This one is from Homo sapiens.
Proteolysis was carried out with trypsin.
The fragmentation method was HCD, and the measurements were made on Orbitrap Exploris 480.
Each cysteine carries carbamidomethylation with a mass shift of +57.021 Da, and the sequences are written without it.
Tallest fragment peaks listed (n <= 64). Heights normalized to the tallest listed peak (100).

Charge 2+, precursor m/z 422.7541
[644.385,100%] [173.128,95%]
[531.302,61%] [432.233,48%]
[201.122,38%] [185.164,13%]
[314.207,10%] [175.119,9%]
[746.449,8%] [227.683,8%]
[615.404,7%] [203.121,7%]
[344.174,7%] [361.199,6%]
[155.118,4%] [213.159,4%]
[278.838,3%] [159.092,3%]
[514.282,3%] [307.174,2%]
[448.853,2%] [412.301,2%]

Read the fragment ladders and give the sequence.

Neutral precursor mass: 843.494 Da, from m/z 422.7541 at charge 2+.

Here is the y series, read from the C-terminus and starting from water plus a proton (19.018):
y1 175.119: +156.101 = R
y2 361.199: +186.080 = W
y3 432.233: +71.034 = A
y4 531.302: +99.069 = V
y5 644.385: +113.083 = L/I
Going from the last y ion to the whole peptide (MH+): 200.12 = perhaps L/I + S, or T + V (order unknown)

Stepping through the b ions from the N-terminus, beginning from a proton (1.007):
b2 201.122: +200.115 = perhaps L/I + S, or T + V (order unknown)
b3 314.207: +113.085 = L/I

Combined: <200.115>LVAWR. These steps give only the mass of each gap. L = Leu or Ile.

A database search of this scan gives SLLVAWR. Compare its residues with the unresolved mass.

SL accounts for the 200.115 gap (calc. 200.116).
The peptide's calculated mass is 843.497 Da.

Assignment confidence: secure
Explained peaks: 159.09 -> imm W, 173.13 -> a2, 175.12 -> y1, 185.16 -> internal LV-CO, 201.12 -> b2, 213.16 -> internal LV, 314.21 -> b3, 344.17 -> y2-NH3, 361.20 -> y2, 432.23 -> y3, 531.30 -> y4, 644.39 -> y5